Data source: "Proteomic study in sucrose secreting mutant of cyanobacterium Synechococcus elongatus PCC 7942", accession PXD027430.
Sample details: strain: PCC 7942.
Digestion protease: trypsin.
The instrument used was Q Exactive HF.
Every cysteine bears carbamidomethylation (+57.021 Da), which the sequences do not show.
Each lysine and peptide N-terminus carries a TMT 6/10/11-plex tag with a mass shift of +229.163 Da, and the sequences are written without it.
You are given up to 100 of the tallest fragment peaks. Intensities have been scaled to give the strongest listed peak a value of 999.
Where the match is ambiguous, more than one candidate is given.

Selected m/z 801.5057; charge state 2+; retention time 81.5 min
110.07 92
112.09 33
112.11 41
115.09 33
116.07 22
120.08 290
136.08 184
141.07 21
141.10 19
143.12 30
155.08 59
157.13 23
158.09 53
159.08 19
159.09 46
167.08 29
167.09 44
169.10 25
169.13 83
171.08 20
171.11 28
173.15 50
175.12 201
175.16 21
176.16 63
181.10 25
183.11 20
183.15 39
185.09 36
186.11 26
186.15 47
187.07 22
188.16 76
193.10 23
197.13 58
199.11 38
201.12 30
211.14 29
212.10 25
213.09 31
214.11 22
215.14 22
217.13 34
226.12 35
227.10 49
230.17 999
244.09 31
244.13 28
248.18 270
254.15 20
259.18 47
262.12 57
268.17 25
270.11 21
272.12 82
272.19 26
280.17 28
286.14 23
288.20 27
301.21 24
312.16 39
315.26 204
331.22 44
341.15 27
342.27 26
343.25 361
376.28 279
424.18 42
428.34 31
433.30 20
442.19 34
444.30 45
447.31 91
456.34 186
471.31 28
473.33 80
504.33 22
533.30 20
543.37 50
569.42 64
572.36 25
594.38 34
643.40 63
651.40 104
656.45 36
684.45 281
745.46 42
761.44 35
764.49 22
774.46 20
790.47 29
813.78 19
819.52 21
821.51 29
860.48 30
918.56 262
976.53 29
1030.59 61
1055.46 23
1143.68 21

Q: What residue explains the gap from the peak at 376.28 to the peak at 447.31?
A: A gap of 71.03 fits alanine (A), residue mass 71.04.

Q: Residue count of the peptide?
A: A total of 11 residues.

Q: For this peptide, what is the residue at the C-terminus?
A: That is lysine (K).

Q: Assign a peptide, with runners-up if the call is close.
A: IILDPGIGFAK - 0.99

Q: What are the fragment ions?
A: cleaved tag at 230.17, b1+ at 343.25, immonium F at 120.08, b4+ at 684.45, y1+ at 376.28, y7+ at 918.56, a1+ at 315.26, b2+ at 456.34, y4+ at 651.40, y2+ at 447.31, b3+ at 569.42, a4+ at 656.45, y3+ at 594.38, a2+ at 428.34, y6+ at 821.51, int PGI at 268.17, y5+ at 764.49, int DPG at 270.11

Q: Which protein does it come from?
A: Dihydropteroate synthase (Synpcc7942_2303, Q31KT6), residues 183 to 193 (not unique: other genes encoding it, 1).